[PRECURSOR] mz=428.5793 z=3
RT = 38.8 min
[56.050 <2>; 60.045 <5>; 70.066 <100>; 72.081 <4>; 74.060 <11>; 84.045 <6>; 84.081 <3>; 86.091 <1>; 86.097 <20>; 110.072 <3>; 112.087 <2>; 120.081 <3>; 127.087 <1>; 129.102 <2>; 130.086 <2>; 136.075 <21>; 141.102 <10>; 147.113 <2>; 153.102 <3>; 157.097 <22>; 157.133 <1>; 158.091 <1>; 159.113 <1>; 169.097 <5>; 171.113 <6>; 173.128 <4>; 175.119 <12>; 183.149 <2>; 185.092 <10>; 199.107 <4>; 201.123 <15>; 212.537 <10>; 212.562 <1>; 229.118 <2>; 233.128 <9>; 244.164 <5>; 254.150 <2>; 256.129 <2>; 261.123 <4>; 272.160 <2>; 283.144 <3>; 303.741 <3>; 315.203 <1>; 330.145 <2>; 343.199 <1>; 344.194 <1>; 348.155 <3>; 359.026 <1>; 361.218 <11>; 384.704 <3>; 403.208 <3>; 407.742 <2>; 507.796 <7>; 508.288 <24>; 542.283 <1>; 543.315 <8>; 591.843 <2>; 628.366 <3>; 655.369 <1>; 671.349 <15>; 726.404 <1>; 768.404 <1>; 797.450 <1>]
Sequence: TPASIAAIRPMR [99%]
Calculated monoisotopic mass: 1282.7180 Da | Matched intensity: 55% | Bonds covered: 6 of 11 | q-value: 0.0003 | From protein: Cell shape-determining protein MreB (mreB, A0ABM9MQR5) | Position in protein: 59-70 | Organism: Fructobacillus tropaeoli | Measured neutral mass: 1282.716 Da
Peak annotations: immonium P at 70.07, immonium L/I at 86.10, internal SI at 201.12, y(1) at 175.12, a(1) at 74.06, internal PA-CO at 141.10, y(10)++ at 543.32, y(9)++ at 507.80, a(2) at 171.11, internal PA at 169.10, immonium S at 60.05, b(2) at 199.11, internal SI-CO at 173.13, y(3) at 403.21, y(11)++ at 591.84, y(7)++ at 407.74, immonium R-NH3 at 112.09, internal ASI-H2O at 254.15, internal ASI at 272.16, internal PAS at 256.13, y(4)-NH3 at 542.28, y(6)-NH3 at 726.40, y(5)-NH3 at 655.37, y(1)-NH3 at 158.09, internal ASIA at 343.20, y(7)-NH3 at 797.45
Likely interfering peptide: SPYFSVR, 2+, precursor 428.22. Ions: b(2) at 185.09, b(3) at 348.16, y(3) at 361.22, y(4) at 508.29, y(5) at 671.35, y(6) at 768.40

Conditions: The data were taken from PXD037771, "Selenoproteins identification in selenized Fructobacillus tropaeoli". The biological source of the sample is Fructobacillus tropaeoli. Sample conditions: strain: CRL 2034; material: cell-free extract; medium: MRSf; time: 24 h growth; extract: size-exclusion chromatography selenium peak fraction, trypsin digest. Digestion of the proteins employed trypsin. Note that the data were acquired on Q Exactive HF with HCD fragmentation.